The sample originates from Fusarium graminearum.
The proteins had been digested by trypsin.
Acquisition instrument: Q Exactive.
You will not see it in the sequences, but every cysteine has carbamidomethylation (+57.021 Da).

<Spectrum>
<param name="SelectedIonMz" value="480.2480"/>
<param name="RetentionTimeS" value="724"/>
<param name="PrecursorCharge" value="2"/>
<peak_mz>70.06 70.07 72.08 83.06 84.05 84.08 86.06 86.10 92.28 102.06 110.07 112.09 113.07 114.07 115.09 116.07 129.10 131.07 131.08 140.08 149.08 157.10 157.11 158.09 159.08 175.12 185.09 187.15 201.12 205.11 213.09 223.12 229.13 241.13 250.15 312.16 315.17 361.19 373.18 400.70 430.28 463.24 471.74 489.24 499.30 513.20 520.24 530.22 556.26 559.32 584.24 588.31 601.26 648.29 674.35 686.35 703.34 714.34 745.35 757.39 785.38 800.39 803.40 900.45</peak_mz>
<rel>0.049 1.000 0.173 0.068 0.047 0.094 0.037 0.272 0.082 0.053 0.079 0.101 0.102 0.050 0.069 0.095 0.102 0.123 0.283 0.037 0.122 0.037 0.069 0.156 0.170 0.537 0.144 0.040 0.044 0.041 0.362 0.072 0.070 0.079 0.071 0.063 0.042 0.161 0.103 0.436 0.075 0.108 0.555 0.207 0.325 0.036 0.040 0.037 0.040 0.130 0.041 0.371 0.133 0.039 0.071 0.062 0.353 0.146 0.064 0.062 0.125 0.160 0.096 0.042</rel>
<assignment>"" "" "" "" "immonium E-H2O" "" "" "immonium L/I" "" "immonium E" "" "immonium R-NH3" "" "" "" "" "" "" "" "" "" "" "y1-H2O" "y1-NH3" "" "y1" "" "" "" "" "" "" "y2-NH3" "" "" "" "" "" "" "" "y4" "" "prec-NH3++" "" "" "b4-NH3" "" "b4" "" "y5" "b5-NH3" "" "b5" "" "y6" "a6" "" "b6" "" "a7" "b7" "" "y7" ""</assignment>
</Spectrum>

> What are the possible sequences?
REDEALAR - 0.99